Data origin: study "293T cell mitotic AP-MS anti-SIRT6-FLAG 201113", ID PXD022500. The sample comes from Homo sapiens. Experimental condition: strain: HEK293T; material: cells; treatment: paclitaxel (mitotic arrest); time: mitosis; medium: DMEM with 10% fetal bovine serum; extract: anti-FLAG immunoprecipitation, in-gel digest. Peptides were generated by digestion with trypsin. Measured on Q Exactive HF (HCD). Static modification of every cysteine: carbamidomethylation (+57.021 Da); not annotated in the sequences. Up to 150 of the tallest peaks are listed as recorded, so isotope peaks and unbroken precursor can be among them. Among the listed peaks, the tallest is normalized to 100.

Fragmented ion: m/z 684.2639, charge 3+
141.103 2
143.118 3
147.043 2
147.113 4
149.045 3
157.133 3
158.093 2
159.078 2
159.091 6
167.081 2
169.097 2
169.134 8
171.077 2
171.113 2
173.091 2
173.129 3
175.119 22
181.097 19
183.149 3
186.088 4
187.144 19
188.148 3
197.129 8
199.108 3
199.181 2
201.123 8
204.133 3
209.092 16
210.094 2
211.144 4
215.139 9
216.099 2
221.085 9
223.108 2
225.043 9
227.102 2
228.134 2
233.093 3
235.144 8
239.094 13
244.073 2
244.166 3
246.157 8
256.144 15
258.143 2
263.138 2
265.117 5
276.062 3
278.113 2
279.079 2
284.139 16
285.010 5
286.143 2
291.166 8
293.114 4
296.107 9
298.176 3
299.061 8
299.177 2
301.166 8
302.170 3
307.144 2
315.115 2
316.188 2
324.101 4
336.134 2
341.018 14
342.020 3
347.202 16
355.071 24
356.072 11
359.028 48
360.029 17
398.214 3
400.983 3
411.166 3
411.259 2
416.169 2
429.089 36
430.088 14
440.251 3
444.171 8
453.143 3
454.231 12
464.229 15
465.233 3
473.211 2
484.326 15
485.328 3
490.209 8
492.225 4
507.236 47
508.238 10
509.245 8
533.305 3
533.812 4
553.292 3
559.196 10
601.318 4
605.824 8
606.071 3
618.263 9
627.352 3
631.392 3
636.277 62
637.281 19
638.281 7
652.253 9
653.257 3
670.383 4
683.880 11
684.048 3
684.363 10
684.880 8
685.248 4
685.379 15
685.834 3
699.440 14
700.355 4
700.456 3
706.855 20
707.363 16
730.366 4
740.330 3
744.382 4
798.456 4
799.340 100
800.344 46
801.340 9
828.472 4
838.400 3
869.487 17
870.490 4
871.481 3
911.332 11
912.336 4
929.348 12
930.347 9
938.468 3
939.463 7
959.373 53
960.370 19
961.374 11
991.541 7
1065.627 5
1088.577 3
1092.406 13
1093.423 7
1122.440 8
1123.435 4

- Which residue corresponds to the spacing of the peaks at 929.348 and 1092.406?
  The separation is 163.058, consistent with tyrosine (Y) at residue mass 163.063.

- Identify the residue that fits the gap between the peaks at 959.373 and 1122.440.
  With a residue mass of 163.063, tyrosine (Y) matches the gap of 163.067.

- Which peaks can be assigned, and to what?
  y1 +R at 175.119, y2 +A at 246.157, y3 +T at 347.202, y4 +C at 507.236, y5 +E at 636.277, y6 +Y at 799.340, y7 +C at 959.373, y8 +Y at 1122.440, b2 +EP at 227.102, b8 at 929.348, b9 +Y at 1092.406, y1-NH3 at 158.093, y4-NH3 at 490.209, y5-H2O at 618.263, b2-H2O at 209.092, b4-H2O at 492.225, b5-H2O at 652.253, b8-H2O at 911.332, a2 at 199.108, internal TA at 173.091, internal PW-CO at 256.144, internal YE-CO at 265.117, internal PW at 284.139, internal YE at 293.114, internal YC-CO at 296.107, internal YC at 324.101, internal PWC at 444.171, internal CYE at 453.143, internal PWCD at 559.196, W immonium at 159.091, b2-H2O 13C at 210.094, y4 13C at 508.238, y5 13C at 637.281, y5 13C2 at 638.281, b5-H2O 13C at 653.257, y6 13C at 800.344, b8-H2O 13C at 912.336, b8 13C at 930.347, y7 13C at 960.370, y7 13C2 at 961.374, y8 13C at 1123.435

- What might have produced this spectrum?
  EPPWCDGSYCYECTAR - near certain, 99%

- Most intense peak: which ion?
  The ion at m/z 799.340 is y6, corresponding to the last 6 residues (YECTAR), charge 1+.